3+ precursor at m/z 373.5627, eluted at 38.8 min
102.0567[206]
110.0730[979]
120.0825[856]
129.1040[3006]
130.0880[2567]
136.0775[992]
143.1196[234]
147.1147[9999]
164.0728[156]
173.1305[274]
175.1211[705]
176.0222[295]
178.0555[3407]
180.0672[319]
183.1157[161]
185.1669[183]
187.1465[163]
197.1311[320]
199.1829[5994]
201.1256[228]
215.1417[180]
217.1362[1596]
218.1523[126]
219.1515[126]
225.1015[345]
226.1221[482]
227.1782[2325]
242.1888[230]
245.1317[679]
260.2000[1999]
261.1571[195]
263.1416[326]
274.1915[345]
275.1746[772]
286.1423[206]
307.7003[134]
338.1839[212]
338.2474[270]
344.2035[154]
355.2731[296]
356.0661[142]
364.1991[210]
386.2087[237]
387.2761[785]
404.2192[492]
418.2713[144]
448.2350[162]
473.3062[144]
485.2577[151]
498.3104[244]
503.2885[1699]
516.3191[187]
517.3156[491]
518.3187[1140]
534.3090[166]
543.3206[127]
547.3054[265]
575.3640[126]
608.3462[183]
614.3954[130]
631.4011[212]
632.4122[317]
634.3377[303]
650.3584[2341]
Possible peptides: no peptide assigned

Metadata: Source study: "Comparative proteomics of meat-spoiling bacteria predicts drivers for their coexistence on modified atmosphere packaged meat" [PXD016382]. Digest: trypsin. Fragment spectra were generated by HCD and measured on Q Exactive HF-X.